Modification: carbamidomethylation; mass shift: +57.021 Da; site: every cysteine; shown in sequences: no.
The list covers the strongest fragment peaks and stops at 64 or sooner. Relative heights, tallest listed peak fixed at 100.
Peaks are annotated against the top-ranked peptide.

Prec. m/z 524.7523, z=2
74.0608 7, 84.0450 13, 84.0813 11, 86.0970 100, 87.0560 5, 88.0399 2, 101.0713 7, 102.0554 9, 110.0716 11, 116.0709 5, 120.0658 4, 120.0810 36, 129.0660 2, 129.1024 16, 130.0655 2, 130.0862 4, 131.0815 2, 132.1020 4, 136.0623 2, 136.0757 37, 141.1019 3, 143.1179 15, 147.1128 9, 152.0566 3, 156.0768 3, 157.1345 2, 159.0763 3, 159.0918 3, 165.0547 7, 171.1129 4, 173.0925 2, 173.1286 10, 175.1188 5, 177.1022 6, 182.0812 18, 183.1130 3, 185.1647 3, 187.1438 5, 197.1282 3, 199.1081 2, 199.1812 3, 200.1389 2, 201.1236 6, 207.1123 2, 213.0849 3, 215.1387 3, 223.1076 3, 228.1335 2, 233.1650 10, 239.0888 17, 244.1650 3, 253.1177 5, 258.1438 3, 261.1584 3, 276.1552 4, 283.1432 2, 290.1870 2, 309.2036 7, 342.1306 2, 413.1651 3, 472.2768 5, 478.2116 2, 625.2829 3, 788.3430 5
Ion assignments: 147.11 y1 +K, 276.16 y2 +E, 478.21 y4 +SD, 625.28 y5 +F, 788.34 y6 +Y, 261.16 b2 +LF, 129.10 y1-H2O, 130.09 y1-NH3, 258.14 y2-H2O, 233.17 a2, 84.05 imm E-H2O, 84.08 imm K-NH3, 86.10 imm L/I, 88.04 imm D, 102.06 imm E, 120.08 imm F, 136.08 imm Y
Leading candidate: LFYFSDEK, 99%
PTMs: none; Theoretical neutral mass: 1047.4913 Da; Precursor mass error: -1.2 ppm; Bonds covered: 5 of 7; From protein: Translocating chain-associated membrane protein 1 (Tram1, Q91V04); Location: 238-245; Taxon: Mus musculus; Order not shown by the fragments: L1-F2, S5-D6

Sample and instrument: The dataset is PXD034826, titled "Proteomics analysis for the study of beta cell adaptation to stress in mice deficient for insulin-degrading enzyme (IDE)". In terms of species, the sample is from Mus musculus. Recorded for this sample: strain: NOD; material: pancreatic islets. Protein cleavage by trypsin. The data come from timsTOF. Processing: isotope clusters collapsed and converted to charge 1; other peaks left as measured.